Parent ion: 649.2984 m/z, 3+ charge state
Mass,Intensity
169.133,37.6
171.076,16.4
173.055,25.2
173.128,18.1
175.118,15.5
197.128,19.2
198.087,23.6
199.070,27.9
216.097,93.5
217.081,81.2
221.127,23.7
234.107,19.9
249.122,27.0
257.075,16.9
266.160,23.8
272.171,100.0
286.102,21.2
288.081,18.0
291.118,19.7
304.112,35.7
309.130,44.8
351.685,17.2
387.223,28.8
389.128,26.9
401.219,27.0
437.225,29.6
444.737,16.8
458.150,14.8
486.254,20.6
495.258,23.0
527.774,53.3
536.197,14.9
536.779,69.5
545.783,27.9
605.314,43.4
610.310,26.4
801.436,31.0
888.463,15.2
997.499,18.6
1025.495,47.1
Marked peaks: 234.107 [y2], 309.130 [b3], 437.225 [b4], 605.314 [b6], 351.685 [b7++], 801.436 [b8], 401.219 [b8++], 888.463 [b9], 444.737 [b9++], 495.258 [b10++], 545.783 [b11++], 216.097 [y2-H2O], 217.081 [y2-NH3], 304.112 [y3-NH3], 291.118 [b3-H2O], 486.254 [b10-H2O++], 536.779 [b11-H2O++], 610.310 [b12-H2O++], 169.133 [int. PV-CO], 173.055 [int. DG], 197.128 [int. PV], 221.127 [int. TF-CO], 249.122 [int. TF], 266.160 [int. HK], 288.081 [int. DGD], 389.128 [int. TDGD]
First choice: NGHKPAPVSTTFTDGDSQS
P(correct): 0.99
Modified residues: none
Formula: C81H124N24O32
Monoisotopic mass: 1944.8813 Da
Error: -4.1 ppm
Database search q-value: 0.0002
Source protein: Uncharacterized protein (NITMOv2_4574, A0A0K2GK18)
Protein positions: 227-245
Organism: Nitrospira moscoviensis
Order taken from the database: N1-H3, P5-A6, F12-S17, Q18-S19

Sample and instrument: Taxon: Nitrospira moscoviensis. Recorded for this sample: run type: fraction series; strain: M-1; genome: NZ_CP011801.1; material: cells; medium: NOB mineral salts medium with nitrite; setting: membrane bioreactor, steady state; extract: soluble protein fraction, high pH reversed-phase fractionated; fraction: high pH fraction 2. Digestion was done with trypsin. Spectra were acquired on Q Exactive.